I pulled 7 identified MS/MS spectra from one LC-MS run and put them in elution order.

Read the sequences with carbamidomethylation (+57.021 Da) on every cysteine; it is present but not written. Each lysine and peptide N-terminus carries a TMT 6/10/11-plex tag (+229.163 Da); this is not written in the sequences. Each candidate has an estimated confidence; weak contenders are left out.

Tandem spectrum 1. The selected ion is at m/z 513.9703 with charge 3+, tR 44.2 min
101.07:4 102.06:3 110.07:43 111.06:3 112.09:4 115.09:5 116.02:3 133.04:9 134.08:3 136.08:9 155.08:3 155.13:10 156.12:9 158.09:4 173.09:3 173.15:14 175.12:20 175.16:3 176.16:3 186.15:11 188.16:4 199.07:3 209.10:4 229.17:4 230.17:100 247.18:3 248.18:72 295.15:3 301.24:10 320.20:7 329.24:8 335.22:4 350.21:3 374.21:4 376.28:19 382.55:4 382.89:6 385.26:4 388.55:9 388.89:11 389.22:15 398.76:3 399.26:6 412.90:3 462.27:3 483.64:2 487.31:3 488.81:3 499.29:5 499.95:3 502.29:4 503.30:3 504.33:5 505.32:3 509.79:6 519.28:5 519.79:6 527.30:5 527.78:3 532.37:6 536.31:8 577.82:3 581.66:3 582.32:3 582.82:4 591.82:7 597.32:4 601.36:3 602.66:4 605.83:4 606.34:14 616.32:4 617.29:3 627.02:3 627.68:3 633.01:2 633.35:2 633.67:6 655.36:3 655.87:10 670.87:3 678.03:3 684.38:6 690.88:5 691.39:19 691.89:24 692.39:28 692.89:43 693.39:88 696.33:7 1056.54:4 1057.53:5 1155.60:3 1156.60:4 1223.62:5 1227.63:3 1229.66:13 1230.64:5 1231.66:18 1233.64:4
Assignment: VGTKCCK - 0.90
Annotation: 133.04 is immonium C(cam), 230.17 is tag ion, 301.24 is a1, 329.24 is b1, 376.28 is y1, 487.31 is b3, 519.28 is y2-NH3, 527.30 is y4 2+, 536.31 is y2, 577.82 is y5 2+, 582.82 is b6 2+, 597.32 is y6-H2O 2+, 606.34 is y6 2+, 696.33 is y3

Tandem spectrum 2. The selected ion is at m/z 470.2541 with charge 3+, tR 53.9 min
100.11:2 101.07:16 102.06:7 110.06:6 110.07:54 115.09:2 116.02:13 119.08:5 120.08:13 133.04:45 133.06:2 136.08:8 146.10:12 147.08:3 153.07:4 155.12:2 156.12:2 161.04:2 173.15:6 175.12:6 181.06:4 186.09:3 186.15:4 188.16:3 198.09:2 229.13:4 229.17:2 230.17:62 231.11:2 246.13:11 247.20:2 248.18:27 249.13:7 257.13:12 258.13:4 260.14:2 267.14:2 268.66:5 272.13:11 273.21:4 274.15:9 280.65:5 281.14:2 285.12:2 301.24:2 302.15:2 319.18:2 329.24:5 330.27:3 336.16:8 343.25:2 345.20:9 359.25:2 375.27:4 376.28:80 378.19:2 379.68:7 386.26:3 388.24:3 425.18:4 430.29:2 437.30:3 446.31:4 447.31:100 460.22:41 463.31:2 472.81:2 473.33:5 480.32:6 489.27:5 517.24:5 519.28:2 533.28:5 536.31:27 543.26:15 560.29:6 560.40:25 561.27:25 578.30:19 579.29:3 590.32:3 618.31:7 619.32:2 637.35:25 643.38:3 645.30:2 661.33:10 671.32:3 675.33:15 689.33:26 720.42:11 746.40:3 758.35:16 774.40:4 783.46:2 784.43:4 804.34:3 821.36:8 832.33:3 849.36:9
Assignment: DDTQCLAK - 0.99
Annotation: 101.07 is immonium Q, 133.04 is immonium C(cam), 230.17 is tag ion, 345.20 is b1, 359.25 is y1-NH3, 376.28 is y1, 430.29 is y2-NH3, 447.31 is y2, 460.22 is b2, 533.28 is a3, 543.26 is b3-H2O, 560.40 is y3, 561.27 is b3, 661.33 is a4, 671.32 is b4-H2O, 689.33 is b4, 720.42 is y4, 821.36 is a5, 832.33 is b5-NH3, 849.36 is b5

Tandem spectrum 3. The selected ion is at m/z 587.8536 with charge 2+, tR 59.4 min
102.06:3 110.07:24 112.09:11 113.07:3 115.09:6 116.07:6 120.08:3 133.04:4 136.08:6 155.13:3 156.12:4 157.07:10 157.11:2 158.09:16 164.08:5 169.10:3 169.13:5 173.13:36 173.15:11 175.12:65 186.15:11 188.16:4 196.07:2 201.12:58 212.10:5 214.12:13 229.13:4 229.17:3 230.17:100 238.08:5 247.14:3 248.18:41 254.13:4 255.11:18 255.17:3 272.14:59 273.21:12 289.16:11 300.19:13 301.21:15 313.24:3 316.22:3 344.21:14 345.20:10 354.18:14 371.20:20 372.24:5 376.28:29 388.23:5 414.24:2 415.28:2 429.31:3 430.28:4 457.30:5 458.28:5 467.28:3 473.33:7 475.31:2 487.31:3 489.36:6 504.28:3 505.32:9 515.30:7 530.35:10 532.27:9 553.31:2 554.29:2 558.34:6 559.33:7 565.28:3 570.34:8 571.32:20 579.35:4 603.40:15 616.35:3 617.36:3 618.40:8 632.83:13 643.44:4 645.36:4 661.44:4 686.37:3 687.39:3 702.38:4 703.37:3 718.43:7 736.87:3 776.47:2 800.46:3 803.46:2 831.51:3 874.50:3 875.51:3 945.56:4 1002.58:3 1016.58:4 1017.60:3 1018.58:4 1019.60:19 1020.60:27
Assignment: AACLGPK - 0.90
Annotation: 133.04 is immonium C(cam), 230.17 is tag ion, 273.21 is a1, 301.21 is b1, 372.24 is b2, 376.28 is y1, 473.33 is y2, 504.28 is a3, 530.35 is y3, 532.27 is b3, 617.36 is a4, 643.44 is y4, 645.36 is b4, 702.38 is b5, 803.46 is y5, 874.50 is y6
Probable co-eluting peptide: AVDTALK, 2+, precursor 588.38. Ions: 489.36 is y2, 515.30 is b3, 616.35 is b4, 687.39 is b5, 776.47 is y5

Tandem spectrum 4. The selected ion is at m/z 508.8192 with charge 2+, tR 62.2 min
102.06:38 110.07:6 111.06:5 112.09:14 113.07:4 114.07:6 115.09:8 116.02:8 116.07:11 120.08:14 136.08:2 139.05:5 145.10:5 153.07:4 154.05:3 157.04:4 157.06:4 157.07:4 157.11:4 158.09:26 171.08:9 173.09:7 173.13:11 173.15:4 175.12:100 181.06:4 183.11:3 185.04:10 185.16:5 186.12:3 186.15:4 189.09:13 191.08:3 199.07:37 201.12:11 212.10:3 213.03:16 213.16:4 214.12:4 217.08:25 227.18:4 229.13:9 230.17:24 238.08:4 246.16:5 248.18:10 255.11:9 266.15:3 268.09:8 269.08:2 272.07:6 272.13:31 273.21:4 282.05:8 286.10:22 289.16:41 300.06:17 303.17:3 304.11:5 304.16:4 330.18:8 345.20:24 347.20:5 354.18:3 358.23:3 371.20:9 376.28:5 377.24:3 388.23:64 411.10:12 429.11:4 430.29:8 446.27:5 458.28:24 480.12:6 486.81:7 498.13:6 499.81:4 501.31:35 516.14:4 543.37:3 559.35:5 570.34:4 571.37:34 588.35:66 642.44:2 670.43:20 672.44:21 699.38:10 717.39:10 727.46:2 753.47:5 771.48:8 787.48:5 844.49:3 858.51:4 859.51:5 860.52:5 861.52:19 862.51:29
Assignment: DILVTAR - 0.99
Annotation: 112.09 is immonium R-NH3, 157.11 is y1-H2O, 158.09 is y1-NH3, 175.12 is y1, 229.13 is y2-NH3, 230.17 is tag ion, 246.16 is y2, 330.18 is y3-NH3, 345.20 is b1, 347.20 is y3, 430.29 is a2, 446.27 is y4, 458.28 is b2, 499.81 is prec-H2O 2+, 543.37 is a3, 559.35 is y5, 571.37 is b3, 642.44 is a4, 670.43 is b4, 672.44 is y6, 753.47 is b5-H2O, 771.48 is b5

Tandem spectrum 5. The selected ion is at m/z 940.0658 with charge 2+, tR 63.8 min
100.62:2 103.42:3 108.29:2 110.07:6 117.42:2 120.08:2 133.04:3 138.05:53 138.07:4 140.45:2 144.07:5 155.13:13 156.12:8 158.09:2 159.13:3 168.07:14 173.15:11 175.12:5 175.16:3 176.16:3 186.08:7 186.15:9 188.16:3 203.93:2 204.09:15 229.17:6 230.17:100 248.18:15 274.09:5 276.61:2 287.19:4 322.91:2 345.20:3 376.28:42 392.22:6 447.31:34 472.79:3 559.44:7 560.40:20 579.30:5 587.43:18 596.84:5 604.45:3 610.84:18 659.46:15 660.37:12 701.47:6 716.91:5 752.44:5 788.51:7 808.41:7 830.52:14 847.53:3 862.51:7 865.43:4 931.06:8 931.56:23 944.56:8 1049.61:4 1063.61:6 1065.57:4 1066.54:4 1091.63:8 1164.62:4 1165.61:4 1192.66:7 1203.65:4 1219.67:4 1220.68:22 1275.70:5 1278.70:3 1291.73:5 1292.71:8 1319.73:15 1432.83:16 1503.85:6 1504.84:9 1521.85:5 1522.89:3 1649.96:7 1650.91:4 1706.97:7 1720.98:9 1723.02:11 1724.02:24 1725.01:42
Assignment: KNENFEVIAK - 0.99
Annotation: 120.08 is immonium F, 230.17 is tag ion, 376.28 is y1, 447.31 is y2, 559.44 is a1, 560.40 is y3, 587.43 is b1, 610.84 is b6 2+, 659.46 is y4, 660.37 is b7 2+, 701.47 is b2, 716.91 is b8 2+, 752.44 is b9 2+, 788.51 is y5, 830.52 is b3, 931.06 is prec-H2O 2+, 931.56 is prec-NH3 2+, 944.56 is b4, 1049.61 is y7, 1091.63 is b5, 1203.65 is b6-NH3, 1220.68 is b6, 1275.70 is y9-NH3, 1292.71 is y9, 1319.73 is b7, 1432.83 is b8, 1503.85 is b9

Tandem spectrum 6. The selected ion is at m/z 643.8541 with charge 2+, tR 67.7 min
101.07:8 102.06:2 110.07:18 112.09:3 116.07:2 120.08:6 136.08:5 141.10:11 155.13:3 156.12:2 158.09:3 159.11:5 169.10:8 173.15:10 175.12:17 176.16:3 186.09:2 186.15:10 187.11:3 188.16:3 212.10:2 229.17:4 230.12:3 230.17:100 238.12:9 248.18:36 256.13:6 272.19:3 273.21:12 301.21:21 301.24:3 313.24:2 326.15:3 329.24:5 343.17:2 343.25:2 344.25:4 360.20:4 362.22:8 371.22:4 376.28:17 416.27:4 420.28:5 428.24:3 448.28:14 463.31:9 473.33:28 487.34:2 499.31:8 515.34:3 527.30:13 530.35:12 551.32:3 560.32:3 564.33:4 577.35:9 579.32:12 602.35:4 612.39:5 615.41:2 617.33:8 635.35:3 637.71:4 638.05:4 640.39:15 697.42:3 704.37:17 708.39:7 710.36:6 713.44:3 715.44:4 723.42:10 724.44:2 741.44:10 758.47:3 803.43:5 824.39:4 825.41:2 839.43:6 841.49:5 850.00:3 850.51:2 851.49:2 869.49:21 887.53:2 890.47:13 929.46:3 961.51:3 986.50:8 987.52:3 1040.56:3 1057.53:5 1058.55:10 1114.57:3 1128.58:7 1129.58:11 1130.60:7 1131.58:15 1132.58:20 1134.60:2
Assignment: AFMMNSK - 0.99
Annotation: 120.08 is immonium F, 230.17 is tag ion, 273.21 is a1, 301.21 is b1, 376.28 is y1, 420.28 is a2, 448.28 is b2, 463.31 is y2, 551.32 is a3, 560.32 is y3-NH3, 577.35 is y3, 579.32 is b3, 635.35 is prec-NH3 2+, 708.39 is y4, 710.36 is b4, 824.39 is b5, 839.43 is y5, 986.50 is y6

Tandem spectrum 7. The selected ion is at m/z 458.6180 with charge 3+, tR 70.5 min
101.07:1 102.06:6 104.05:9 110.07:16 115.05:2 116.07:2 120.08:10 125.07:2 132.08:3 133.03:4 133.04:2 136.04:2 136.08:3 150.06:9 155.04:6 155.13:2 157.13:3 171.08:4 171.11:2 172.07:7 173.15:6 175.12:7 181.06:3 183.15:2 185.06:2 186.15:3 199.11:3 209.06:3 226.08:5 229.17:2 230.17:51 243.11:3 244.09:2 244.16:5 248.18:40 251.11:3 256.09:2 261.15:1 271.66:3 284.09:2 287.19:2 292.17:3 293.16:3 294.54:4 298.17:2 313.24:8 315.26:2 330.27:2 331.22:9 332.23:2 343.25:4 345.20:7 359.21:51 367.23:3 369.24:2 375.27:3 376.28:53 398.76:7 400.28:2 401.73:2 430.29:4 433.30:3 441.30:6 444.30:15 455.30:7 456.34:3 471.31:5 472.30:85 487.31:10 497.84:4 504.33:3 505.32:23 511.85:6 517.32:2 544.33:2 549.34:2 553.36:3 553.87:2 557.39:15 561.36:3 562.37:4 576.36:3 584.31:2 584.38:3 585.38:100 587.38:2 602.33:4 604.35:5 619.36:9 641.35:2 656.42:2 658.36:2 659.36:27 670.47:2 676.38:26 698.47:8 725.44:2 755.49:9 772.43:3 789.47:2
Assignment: ELLIGNEK - 0.99
Annotation: 102.06 is immonium E, 171.11 is internal IG, 172.07 is internal GN, 226.08 is internal NE-H2O, 230.17 is tag ion, 244.09 is internal NE, 244.16 is y2-H2O 2+, 331.22 is a1, 359.21 is b1, 376.28 is y1, 444.30 is a2, 472.30 is b2, 487.31 is y2-H2O, 505.32 is y2, 557.39 is a3, 585.38 is b3, 602.33 is y3-NH3, 619.36 is y3, 659.36 is y4-NH3, 670.47 is a4, 676.38 is y4, 698.47 is b4, 755.49 is b5, 772.43 is y5-NH3, 789.47 is y5

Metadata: The sample material stems from Canis lupus familiaris. The study profiles cerebrospinal fluid proteins in dogs with intervertebral disc herniation and in healthy control dogs, to find disease-related proteins and pathways. Nine affected and six healthy dogs were labelled with TMT 10-plex across two multiplexed experiments, each including a pooled internal standard. Metabolomics was done separately. Conditions of this sample: material: cerebrospinal fluid; multiplexed groups: intervertebral disc herniation and healthy control, with pooled internal standard. The proteins underwent trypsin digestion. Instrument used: Q Exactive Plus.